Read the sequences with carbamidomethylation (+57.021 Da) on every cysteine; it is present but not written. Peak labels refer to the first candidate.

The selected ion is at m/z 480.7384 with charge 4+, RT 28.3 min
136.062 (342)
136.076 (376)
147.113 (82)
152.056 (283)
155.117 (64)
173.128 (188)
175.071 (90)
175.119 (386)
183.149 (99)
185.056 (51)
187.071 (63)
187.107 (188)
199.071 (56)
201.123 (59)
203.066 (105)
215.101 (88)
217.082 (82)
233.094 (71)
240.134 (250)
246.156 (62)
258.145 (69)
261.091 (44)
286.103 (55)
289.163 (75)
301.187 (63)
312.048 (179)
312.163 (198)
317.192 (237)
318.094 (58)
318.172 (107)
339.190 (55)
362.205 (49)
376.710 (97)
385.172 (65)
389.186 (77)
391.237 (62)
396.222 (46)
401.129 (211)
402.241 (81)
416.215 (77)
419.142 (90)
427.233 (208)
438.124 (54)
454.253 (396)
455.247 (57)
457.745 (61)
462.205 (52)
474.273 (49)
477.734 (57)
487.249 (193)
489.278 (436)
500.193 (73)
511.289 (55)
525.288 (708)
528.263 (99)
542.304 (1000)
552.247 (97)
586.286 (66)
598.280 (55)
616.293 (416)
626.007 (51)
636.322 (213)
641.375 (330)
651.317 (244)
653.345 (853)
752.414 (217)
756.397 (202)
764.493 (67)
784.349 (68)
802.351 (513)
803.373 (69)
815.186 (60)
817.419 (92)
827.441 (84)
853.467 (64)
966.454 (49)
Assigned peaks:
175.119 → y1
246.156 → y2
317.192 → y3
454.253 → y4
525.288 → y5
653.345 → y6
752.414 → y7
376.710 → y7^2
853.467 → y8
427.233 → y8^2
528.263 → y10^2
261.091 → b2
389.186 → b3
552.247 → b4
651.317 → b5
636.322 → y6-17
233.094 → a2
318.094 → internal DSD
362.205 → internal YVV
419.142 → internal DSDT
136.076 → immonium Y
Assignment: MEKYVVDSDTVQAHAAR (prob. 0.99)
Modifications: none
Calculated mass: 1918.9207 Da
Precursor mass error: +2.0 ppm
Share of listed intensity explained: 38%
Bonds covered: 13 of 16
From protein: Synaptopodin-2 (SYNPO2, Q9UMS6)
Location: 883-899
Observed mass: 1918.924 Da
Residues the ladder does not order: M1-E2, V6-D7, S8-D9

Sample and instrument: The biological source of the sample is Homo sapiens. The sample: material: saphenous vein tissue; clinical group: varicose vein; extract: 0.5 M NaCl extract. Protease for the digest: trypsin. How were the ions fragmented? By HCD.